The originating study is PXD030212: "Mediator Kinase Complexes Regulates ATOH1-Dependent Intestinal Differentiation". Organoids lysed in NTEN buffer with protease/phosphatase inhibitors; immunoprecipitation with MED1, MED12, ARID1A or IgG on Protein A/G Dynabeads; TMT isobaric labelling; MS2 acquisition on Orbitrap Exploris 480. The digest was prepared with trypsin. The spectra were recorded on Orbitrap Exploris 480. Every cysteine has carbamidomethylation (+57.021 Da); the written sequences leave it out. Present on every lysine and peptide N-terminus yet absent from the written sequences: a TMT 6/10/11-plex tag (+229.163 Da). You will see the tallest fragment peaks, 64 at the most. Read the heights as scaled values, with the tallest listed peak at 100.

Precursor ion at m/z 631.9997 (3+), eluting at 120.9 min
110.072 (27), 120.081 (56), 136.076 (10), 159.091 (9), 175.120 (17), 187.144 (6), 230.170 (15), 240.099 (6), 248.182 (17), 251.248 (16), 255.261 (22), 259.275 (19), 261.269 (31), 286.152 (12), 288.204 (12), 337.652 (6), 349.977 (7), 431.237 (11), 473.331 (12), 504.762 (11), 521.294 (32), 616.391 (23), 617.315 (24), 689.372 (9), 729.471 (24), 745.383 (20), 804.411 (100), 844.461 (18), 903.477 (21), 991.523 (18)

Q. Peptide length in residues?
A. The peptide is 14 residues long.

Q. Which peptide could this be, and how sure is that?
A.
1) GFSPADVFVQWQQR: 0.99

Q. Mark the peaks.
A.
b6 804.411
imm. F 120.081
b3 521.294
y4 617.315
b7 903.477
y5 745.383
y7 991.523
y1 175.120
intact tag 230.170
y2-17 286.152
y3 431.237
imm. W 159.091
b5 689.372